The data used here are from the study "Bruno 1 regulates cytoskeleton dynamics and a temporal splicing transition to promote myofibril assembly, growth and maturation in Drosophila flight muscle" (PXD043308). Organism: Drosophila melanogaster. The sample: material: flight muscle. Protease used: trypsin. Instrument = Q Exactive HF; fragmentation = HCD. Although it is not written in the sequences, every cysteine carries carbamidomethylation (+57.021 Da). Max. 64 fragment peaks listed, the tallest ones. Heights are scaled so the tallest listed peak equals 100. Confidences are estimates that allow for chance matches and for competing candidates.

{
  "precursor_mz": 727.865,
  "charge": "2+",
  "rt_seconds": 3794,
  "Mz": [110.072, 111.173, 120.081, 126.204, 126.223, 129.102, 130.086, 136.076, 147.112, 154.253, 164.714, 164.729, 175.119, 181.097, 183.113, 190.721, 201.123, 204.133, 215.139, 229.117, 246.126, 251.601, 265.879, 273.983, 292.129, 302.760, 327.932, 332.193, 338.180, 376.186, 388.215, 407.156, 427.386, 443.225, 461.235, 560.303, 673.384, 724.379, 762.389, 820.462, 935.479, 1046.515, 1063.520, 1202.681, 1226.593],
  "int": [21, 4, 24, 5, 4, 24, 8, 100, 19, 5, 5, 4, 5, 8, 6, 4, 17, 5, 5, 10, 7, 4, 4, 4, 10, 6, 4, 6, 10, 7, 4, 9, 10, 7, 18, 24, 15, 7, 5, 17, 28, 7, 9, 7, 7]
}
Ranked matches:
  LDYQDFLVENAK [0.99]
Mods: none | Calculated monoisotopic mass: 1453.7089 Da | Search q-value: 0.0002 | Species: Drosophila melanogaster
Assigned peaks:
136.076,Y immonium
935.479,y8
120.081,F immonium
129.102,y1-H2O
560.303,y5
147.112,y1
461.235,y4
820.462,y7
201.123,a2
673.384,y6
292.129,int YQ
229.117,b2
407.156,int DYQ
130.086,y1-NH3
443.225,y4-H2O
376.186,int DFL
1046.515,y9-NH3
1226.593,y10
332.193,y3